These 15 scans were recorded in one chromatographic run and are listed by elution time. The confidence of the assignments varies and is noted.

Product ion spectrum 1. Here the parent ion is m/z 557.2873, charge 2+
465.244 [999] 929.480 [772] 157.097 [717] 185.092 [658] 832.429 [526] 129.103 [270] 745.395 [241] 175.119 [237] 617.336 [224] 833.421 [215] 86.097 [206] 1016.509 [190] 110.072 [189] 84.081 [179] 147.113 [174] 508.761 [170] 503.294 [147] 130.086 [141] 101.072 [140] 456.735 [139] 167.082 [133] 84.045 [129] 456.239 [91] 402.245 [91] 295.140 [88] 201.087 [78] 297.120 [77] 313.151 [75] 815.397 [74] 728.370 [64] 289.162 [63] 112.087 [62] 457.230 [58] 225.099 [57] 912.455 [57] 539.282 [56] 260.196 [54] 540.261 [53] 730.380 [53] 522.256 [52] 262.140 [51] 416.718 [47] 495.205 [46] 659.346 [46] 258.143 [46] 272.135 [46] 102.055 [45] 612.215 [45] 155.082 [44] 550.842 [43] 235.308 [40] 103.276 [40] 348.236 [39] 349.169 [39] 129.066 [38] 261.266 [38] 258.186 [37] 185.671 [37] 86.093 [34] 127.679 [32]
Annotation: y1 (175.119), y2 (289.162), y3 (402.245), y4 (503.294), y5 (617.336), y6 (745.395), y7 (832.429), y7 2+ (416.718), y8 (929.480), y8 2+ (465.244), y9 (1016.509), y9 2+ (508.761), b2 (185.092), y2-NH3 (272.135), y6-NH3 (728.370), y7-NH3 (815.397), y8-NH3 (912.455), y8-H2O 2+ (456.239), y8-NH3 2+ (456.735), b2-H2O (167.082), a2 (157.097), PSQ-H2O internal (295.140), PSQ internal (313.151), Q-NH3 immonium (84.045), L/I immonium (86.097), Q immonium (101.072), R-NH3 immonium (112.087)
First choice: PSPSQNTLNR
Match confidence: 99%
Mods: none
Monoisotopic mass: 1112.5574 Da
Share of listed intensity explained: 72%
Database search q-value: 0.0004
Observed mass: 1112.560 Da

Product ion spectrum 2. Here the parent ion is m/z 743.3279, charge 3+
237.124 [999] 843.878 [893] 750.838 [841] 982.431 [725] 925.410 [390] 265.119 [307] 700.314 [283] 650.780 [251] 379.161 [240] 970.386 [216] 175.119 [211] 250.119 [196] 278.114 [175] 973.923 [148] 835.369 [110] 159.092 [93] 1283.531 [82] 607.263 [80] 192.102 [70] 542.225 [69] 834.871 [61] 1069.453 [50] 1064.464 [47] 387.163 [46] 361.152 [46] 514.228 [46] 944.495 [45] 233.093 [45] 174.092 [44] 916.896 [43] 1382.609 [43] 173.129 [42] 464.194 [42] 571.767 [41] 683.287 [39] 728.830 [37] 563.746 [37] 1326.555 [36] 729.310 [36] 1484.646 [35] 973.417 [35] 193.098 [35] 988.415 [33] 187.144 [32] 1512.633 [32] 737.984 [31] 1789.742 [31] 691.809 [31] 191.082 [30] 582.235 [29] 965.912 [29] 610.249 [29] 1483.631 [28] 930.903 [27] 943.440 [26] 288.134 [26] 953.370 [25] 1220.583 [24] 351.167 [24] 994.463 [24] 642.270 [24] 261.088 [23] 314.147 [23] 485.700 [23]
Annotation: y1 (175.119), y3 (387.163), y8 (970.386), y8 2+ (485.700), y9 2+ (563.746), y10 2+ (607.263), y11 2+ (650.780), y12 2+ (700.314), y13 2+ (750.838), y14 2+ (843.878), y15 2+ (925.410), y16 2+ (982.431), b2 (265.119), b3 (379.161), b4 (542.225), y11-NH3 (1283.531), y11-NH3 2+ (642.270), y13-NH3 (1483.631), y14-H2O 2+ (834.871), y14-NH3 2+ (835.369), y15-NH3 2+ (916.896), y16-H2O 2+ (973.417), y16-NH3 2+ (973.923), b3-H2O (361.152), a2 (237.124), a3 (351.167), a4 (514.228), YN-CO internal (250.119), YN internal (278.114), WT internal (288.134), NYW internal (464.194), W immonium (159.092), y13-NH3 M+1 (1484.646)
First choice: TYNYWTVSSRPENNEN[-17.0265]DR
Match confidence: 50%
Next best: TYNYWTVSSRPEN[-17.0265]NENDR (prob. 10%); TYNYWTVSSRPENN[-17.0265]ENDR (prob. 10%)
The peaks do not settle the modification site.
Observed mass: 2226.962 Da

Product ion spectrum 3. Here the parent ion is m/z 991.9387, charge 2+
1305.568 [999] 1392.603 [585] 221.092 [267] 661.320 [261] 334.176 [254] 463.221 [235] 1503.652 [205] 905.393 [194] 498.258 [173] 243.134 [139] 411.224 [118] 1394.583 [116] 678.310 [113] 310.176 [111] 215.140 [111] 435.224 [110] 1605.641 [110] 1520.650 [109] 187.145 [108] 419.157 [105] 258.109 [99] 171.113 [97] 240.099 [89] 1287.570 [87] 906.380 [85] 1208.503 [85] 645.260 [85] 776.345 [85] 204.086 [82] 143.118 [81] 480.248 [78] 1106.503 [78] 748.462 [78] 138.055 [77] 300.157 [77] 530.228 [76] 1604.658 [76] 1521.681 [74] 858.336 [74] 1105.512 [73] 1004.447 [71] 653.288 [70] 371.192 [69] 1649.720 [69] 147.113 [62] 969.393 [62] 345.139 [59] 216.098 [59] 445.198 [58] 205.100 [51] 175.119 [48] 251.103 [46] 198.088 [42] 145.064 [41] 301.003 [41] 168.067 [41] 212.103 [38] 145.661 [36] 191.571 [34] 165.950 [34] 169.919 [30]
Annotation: y1 (147.113), y2 (310.176), y3 (411.224), y4 (498.258), y5 (661.320), y6 (776.345), y7 (905.393), y9 (1105.512), y10 (1208.503), y11 (1305.568), y11 2+ (653.288), y12 (1392.603), y13 (1520.650), b2 (221.092), b3 (334.176), b4 (463.221), b6 (678.310), y4-H2O (480.248), y11-H2O (1287.570), a4 (435.224), GL-CO internal (143.118), GL internal (171.113), QS-H2O internal (198.088), LE-CO internal (215.140), QS internal (216.098), EQ-H2O internal (240.099), LE internal (243.134), YS internal (251.103), EQ internal (258.109), GLE internal (300.157), EQS internal (345.139), LEQ internal (371.192), PCTVE internal (530.228), PCTVED internal (645.260)
First choice: YGLEQSPCTVEDYSTYK
Match confidence: 99%
Mods: none
Monoisotopic mass: 1981.8615 Da
Share of listed intensity explained: 73%
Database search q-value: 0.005
Observed mass: 1981.863 Da

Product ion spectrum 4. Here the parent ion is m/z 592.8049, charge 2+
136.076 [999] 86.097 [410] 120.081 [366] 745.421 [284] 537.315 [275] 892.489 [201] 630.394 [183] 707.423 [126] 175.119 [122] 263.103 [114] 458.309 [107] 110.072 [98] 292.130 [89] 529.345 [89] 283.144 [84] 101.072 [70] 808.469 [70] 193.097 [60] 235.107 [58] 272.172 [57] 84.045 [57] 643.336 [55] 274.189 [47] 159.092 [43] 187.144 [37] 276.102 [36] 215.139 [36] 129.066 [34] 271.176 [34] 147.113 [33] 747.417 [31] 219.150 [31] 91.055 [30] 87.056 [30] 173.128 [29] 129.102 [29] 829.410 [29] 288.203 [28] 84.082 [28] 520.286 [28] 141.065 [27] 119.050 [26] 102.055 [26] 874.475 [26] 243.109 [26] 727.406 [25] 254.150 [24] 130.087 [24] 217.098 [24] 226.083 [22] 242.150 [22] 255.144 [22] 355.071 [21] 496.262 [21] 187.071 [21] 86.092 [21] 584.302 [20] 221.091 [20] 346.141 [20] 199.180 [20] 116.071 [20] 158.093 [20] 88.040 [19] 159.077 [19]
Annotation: y1 (175.119), y2 (272.172), y4 (496.262), y5 (643.336), y6 (829.410), b2 (243.109), y1-NH3 (158.093), y2-NH3 (255.144), b2-NH3 (226.083), a1 (101.072), Q-NH3 immonium (84.045), L/I immonium (86.097), N immonium (87.056), H immonium (110.072), F immonium (120.081), W immonium (159.092)
First choice: QNLWFSHPR
Match confidence: 80%
Observed mass: 1183.595 Da

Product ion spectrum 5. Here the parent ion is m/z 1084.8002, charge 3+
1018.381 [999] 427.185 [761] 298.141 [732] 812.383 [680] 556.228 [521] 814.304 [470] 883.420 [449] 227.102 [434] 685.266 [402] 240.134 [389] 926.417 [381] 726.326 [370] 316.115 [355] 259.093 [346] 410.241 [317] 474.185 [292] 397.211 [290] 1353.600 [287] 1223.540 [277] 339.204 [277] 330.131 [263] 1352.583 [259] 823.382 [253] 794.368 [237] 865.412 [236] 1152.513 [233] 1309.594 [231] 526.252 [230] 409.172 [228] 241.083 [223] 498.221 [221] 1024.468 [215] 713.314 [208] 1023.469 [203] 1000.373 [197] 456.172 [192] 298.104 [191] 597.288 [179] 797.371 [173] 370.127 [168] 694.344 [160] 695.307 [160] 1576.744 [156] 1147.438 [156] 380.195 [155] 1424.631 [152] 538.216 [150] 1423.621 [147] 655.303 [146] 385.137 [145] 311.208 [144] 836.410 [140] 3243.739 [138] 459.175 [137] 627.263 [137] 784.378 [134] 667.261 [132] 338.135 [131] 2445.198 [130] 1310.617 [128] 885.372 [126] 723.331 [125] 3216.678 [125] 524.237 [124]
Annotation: y9 (1018.381), y10 (1147.438), b3 (316.115), b5 (474.185), b8 (713.314), b9 (812.383), b10 (883.420), b14 (1309.594), b17 (1576.744), y9-H2O (1000.373), b3-H2O (298.104), b4-H2O (385.137), b5-H2O (456.172), b8-H2O (695.307), b9-H2O (794.368), b10-H2O (865.412), APA internal (240.134), APE internal (298.141), EAE internal (330.131), PAAV internal (339.204), VAPE internal (397.211), PAAVA internal (410.241), PEAE internal (427.185), EEAE internal (459.175), PEAEP internal (524.237), PVAEE internal (526.252), PEAEE internal (556.228), PVAEEA internal (597.288), PEAEEE internal (685.266)
First choice: AEDSAPAAVAPEAEPVAEEAEAEPEAEEEEGE
Match confidence: 90%
Mods: none
Monoisotopic mass: 3251.3637 Da
Share of listed intensity explained: 57%
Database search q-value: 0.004
Observed mass: 3251.379 Da
Termini: one end was not made by the enzyme

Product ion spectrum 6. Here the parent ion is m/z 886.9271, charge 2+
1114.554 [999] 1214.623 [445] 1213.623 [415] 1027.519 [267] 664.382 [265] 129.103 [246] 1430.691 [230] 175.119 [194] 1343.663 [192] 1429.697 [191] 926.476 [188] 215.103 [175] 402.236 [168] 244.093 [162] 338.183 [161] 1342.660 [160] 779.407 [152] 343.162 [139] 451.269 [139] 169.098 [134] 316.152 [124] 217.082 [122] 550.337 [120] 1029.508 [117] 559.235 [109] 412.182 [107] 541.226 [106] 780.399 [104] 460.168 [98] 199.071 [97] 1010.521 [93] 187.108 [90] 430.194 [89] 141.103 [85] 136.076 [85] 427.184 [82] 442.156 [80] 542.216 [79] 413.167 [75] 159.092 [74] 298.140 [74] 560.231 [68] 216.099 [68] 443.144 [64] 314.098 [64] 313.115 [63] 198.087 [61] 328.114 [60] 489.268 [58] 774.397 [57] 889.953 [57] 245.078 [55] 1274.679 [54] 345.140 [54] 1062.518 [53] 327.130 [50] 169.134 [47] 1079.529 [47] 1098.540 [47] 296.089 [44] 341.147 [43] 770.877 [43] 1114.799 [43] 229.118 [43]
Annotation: y1 (175.119), y2 (338.183), y3 (451.269), y4 (550.337), y5 (664.382), y6 (779.407), y7 (926.476), y8 (1027.519), y9 (1114.554), y10 (1213.623), y11 (1342.660), y12 (1429.697), b2 (215.103), b3 (343.162), b4 (430.194), b5 (559.235), b4-H2O (412.182), b4-NH3 (413.167), b5-H2O (541.226), b5-NH3 (542.216), a2 (187.108), QS-H2O internal (198.087), SE-H2O internal (199.071), QS internal (216.099), SE internal (217.082), EV internal (229.118), DQ internal (244.093), SEV-H2O internal (298.140), SEV internal (316.152), QSE-H2O internal (327.130), QSE internal (345.140), DQSE internal (460.168), Y immonium (136.076), y10 M+1 (1214.623), y11 M+1 (1343.663), y12 M+1 (1430.691)
First choice: VDQSEVSTFDNVIYR selected as M+1
Match confidence: 90%
Mods: none
Monoisotopic mass: 1770.8424 Da
Share of listed intensity explained: 74%
Observed mass: 1771.840 Da (M+1 peak)

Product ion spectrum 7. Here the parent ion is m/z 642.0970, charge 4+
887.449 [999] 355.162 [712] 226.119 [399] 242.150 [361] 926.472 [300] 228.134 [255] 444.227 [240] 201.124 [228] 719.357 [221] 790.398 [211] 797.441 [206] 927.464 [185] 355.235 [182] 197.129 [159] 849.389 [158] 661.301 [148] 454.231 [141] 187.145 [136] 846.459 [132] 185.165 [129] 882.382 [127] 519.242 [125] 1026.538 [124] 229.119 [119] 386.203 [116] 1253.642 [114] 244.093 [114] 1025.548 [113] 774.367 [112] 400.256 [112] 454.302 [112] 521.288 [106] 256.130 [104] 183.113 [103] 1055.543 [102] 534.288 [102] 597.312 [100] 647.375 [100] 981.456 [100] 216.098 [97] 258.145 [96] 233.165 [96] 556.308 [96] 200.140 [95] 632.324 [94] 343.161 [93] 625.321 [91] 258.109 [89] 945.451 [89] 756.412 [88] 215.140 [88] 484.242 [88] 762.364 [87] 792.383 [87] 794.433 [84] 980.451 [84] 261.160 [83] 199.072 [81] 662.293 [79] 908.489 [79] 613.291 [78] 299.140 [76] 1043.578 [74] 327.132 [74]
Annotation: y4 (519.242), y5 (632.324), y6 (719.357), y7 (790.398), y8 (887.449), y8 2+ (444.227), b2 (242.150), b3 (355.235), b4 (454.302), y2-NH3 (258.145), y3-H2O (386.203), PAS internal (256.130), PQE internal (355.162), VPQE internal (454.231), PASLD internal (484.242)
First choice: LQLVSQQLQSVPQEVPASLDEQK selected as M+1
Match confidence: 90%
Mods: none
Monoisotopic mass: 2563.3493 Da
Share of listed intensity explained: 39%
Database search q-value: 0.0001
Observed mass: 2564.359 Da (M+1 peak)

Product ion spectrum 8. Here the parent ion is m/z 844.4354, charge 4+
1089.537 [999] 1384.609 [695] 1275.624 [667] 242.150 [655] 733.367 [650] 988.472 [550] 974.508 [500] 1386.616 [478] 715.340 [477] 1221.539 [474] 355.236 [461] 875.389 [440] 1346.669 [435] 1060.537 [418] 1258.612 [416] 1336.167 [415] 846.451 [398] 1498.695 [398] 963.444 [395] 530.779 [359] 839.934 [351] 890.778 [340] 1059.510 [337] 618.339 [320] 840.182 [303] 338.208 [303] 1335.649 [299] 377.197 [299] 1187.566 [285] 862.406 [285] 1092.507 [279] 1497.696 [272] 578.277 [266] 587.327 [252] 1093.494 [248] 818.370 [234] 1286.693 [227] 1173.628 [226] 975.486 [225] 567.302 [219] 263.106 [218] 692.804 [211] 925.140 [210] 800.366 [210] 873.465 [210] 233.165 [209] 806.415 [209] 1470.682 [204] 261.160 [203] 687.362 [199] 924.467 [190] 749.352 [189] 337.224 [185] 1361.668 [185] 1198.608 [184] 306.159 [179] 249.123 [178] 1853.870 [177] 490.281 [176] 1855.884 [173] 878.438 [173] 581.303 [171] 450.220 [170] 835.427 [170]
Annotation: y4 (450.220), y5 (578.277), y6 (715.340), y7 (862.406), y8 (963.444), y9 (1092.507), y10 (1221.539), y11 (1384.609), y11 2+ (692.804), y12 (1497.696), y12 2+ (749.352), y16 (1853.870), y23 2+ (1335.649), y23 3+ (890.778), y24 3+ (924.467), b2 (242.150), b3 (355.236), b25 3+ (975.486), b3-H2O (337.224), b3-NH3 (338.208), b6-NH3 (687.362), b16-H2O 2+ (873.465), precursor-NH3 4+ (839.934), precursor-NH3 4+ M+1 (840.182), y12 M+1 (1498.695)
First choice: QLLFTTPNLNQHISGVILYEETFHQSTDK selected as M+1
Match confidence: 85%
Mods: none
Monoisotopic mass: 3372.6990 Da
Share of listed intensity explained: 39%
Observed mass: 3373.712 Da (M+1 peak)

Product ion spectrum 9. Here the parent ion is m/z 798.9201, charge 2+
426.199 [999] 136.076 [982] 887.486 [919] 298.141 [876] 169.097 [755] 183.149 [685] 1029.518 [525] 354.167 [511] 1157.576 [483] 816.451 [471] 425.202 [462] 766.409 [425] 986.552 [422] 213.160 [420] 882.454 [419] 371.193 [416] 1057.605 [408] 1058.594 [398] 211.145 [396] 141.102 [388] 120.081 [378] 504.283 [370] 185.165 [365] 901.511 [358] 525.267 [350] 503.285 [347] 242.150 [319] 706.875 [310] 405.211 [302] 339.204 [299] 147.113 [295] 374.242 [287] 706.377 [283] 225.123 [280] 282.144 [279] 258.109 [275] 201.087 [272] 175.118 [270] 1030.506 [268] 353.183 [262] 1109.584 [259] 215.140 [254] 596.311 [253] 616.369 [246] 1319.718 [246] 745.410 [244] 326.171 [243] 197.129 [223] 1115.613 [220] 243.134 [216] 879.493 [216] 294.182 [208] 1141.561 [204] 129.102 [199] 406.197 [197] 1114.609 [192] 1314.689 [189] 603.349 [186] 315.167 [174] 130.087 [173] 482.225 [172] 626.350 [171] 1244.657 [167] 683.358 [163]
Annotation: y1 (175.118), y7 (882.454), y8 (1029.518), y9 (1157.576), b3 (326.171), F immonium (120.081)
First choice: IDPIQFSTSVWFR selected as M+1
Match confidence: 85%
Mods: none
Monoisotopic mass: 1594.8144 Da
Share of listed intensity explained: 10%
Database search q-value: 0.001
Observed mass: 1595.826 Da (M+1 peak)

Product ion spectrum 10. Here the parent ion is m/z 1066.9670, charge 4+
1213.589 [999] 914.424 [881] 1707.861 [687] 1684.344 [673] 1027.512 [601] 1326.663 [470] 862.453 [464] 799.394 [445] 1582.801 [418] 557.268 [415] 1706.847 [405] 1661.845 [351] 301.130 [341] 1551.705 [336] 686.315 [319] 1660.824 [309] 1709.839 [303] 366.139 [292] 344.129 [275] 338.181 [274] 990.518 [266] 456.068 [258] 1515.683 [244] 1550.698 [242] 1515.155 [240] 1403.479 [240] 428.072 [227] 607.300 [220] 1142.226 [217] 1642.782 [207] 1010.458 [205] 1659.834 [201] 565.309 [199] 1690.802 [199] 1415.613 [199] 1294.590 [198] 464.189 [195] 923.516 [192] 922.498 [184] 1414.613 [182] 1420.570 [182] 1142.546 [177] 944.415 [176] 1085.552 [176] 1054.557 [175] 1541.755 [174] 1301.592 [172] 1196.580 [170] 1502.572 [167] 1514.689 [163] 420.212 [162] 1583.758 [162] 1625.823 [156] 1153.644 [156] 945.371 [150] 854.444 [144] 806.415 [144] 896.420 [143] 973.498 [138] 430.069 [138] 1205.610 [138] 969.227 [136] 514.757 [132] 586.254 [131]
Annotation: y4 (420.212), y5 (557.268), y6 (686.315), y7 (799.394), y8 (914.424), y9 (1027.512), y10 (1213.589), y10 2+ (607.300), y11 (1326.663), y24 2+ (1414.613), y26 2+ (1514.689), b2 (301.130), b3 (464.189), y8-H2O (896.420), y10-NH3 (1196.580), DMP internal (344.129)
First choice: WNYNDEQDVATVNQGFDDHDMPMDVIWLDIEHTDGK selected as M+2
Match confidence: 65%
Next best: WNYN[+0.9840]DEQDVATVNQGFDDHDMPMDVIWLDIEHTDGK selected as M+1 (prob. 10%)
A deamidated peptide is hard to tell from a heavier isotope of the unmodified one.
Observed mass: 4263.839 Da (M+2 peak)

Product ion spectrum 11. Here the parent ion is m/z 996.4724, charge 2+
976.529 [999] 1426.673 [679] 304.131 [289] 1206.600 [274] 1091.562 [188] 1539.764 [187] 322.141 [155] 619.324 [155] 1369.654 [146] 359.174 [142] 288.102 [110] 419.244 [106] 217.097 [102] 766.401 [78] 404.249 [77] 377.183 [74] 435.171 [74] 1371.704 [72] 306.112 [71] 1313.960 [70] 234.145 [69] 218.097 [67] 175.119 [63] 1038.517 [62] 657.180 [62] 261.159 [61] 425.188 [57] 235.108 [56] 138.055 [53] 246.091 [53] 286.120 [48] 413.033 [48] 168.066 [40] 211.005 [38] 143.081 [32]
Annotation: y1 (175.119), y3 (419.244), y5 (619.324), y6 (766.401), y8 (976.529), y9 (1091.562), y10 (1206.600), y11 (1369.654), y12 (1426.673), y13 (1539.764), b2 (235.108), b3 (322.141), b2-H2O (217.097), b3-H2O (304.131), b4-H2O (435.171), LF internal (261.159), SSM-H2O internal (288.102), SSM internal (306.112)
First choice: FSSMLGYDDPLFAELMR
Match confidence: 99%
Mods: none
Monoisotopic mass: 1990.9169 Da
Share of listed intensity explained: 78%
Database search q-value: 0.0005
Observed mass: 1990.930 Da
Termini: one end was not made by the enzyme

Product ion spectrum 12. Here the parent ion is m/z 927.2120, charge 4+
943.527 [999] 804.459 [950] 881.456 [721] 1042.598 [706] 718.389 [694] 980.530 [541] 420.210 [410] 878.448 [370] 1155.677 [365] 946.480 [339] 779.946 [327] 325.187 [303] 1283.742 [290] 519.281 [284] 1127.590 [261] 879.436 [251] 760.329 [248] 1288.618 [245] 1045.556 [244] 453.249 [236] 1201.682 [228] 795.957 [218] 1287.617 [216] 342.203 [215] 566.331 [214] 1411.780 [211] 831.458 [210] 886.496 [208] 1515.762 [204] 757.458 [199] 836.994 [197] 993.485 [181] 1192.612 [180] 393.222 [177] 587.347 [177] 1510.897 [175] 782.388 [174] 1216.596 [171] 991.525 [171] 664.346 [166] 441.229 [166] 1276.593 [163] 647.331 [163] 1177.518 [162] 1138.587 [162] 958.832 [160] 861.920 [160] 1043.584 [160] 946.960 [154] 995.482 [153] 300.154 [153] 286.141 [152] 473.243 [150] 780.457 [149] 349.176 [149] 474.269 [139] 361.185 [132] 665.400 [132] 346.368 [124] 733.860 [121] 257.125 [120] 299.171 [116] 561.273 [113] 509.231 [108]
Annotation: y3 (349.176), y4 (420.210), y5 (519.281), y6 (647.331), y8 (831.458), y9 (946.480), y10 (1045.556), b3 (342.203)
First choice: IIDLFGQLQTAVNEASPLAC[+57.0215]EGTDDVDALQVASDK selected as M+2
Match confidence: 55%
Observed mass: 3704.819 Da (M+2 peak)

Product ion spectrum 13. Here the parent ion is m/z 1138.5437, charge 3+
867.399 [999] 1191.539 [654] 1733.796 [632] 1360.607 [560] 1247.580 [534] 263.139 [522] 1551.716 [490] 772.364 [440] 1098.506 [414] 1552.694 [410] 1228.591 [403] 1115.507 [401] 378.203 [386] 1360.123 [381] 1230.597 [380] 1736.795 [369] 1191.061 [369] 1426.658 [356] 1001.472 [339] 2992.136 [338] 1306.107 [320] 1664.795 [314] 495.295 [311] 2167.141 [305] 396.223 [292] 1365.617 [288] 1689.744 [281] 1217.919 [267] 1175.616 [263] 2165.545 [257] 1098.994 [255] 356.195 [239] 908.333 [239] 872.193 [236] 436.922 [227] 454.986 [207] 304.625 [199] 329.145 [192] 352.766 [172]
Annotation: y6 (772.364), y9 (1115.507), y10 (1228.591), y13 (1551.716), y14 (1664.795), y19 2+ (1098.506), y20 2+ (1191.539), b3 (378.203), y23-H2O 2+ (1360.123), y23-NH3 2+ (1360.607), b22-H2O 2+ (1247.580), NIQ internal (356.195)
First choice: TLYANIQNLWC[+57.0215]GAQN[+0.9840]LGEHIDVEYGEFTR selected as M+1
Match confidence: 40%
Next best: TLYANIQNLWC[+57.0215]GAQNLGEHIDVEYGEFTR selected as M+2 (prob. 30%); TLYANIQNLWC[+57.0215]GAQ[+0.9840]NLGEHIDVEYGEFTR selected as M+1 (prob. 10%)
A deamidated peptide is hard to tell from a heavier isotope of the unmodified one.
Observed mass: 3412.609 Da (M+1 peak)

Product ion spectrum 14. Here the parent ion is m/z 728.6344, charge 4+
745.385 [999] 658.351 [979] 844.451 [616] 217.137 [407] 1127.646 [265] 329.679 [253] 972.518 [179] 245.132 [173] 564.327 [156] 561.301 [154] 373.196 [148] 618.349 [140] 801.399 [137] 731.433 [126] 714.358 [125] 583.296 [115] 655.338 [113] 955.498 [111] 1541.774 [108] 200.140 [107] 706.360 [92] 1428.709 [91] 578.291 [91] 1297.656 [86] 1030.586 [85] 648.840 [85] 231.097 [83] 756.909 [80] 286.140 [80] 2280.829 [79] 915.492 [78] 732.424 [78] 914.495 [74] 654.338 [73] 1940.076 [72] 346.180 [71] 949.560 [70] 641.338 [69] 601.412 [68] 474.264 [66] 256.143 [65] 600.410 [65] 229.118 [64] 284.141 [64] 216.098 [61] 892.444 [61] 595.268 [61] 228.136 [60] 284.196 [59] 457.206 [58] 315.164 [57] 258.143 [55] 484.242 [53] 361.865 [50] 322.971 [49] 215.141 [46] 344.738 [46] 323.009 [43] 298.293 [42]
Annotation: y4 (474.264), y5 (561.301), y6 (658.351), y6 2+ (329.679), y7 (745.385), y7 2+ (373.196), y8 (844.451), y9 (972.518), b2 (245.132), b3 (346.180), b13 2+ (714.358), a2 (217.137), QV-CO internal (200.140), LT internal (215.141), QV internal (228.136), LD internal (229.118), TE internal (231.097), SGL internal (258.143), GLI internal (284.196), LDG internal (286.140), QVS internal (315.164), PSGLE internal (484.242)
First choice: MLTEAAEGLIHNFILDGLQVSPSGLER selected as M+1
Match confidence: 90%
Mods: none
Monoisotopic mass: 2909.4957 Da
Share of listed intensity explained: 60%
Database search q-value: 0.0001
Observed mass: 2910.508 Da (M+1 peak)

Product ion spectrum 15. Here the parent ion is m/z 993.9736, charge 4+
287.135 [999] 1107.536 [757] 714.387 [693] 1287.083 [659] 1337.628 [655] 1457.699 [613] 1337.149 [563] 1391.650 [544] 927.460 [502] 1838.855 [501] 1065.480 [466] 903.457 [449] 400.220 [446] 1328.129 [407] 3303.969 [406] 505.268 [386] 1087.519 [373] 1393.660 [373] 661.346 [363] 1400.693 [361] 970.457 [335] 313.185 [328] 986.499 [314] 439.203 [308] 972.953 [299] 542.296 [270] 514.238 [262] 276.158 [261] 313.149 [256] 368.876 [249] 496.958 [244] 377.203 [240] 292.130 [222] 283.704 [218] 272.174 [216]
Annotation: y2 (276.158), y3 (377.203), y4 (505.268), y6 (661.346), y8 (903.457), y12 (1391.650), y15 (1838.855), y17 2+ (1065.480), y21 2+ (1287.083), y24 2+ (1457.699), b3 (287.135), b4 (400.220), b6 (542.296), b10 (927.460), y22-NH3 2+ (1328.129), YQ internal (292.130)
First choice: SAQLAAAQDAMIQ[+0.9840]VSDQLYQFYHQMTQNQGVQTEK selected as M+1
Match confidence: 50%
Next best: SAQLAAAQDAMIQVSDQLYQFYHQMTQNQGVQTEK selected as M+2 (prob. 35%)
A deamidated peptide is hard to tell from a heavier isotope of the unmodified one.
Observed mass: 3971.865 Da (M+1 peak)

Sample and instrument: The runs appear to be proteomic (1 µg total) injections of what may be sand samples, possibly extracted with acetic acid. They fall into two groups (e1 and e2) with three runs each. Proteins were proteolysed with trypsin. Fragmentation = HCD.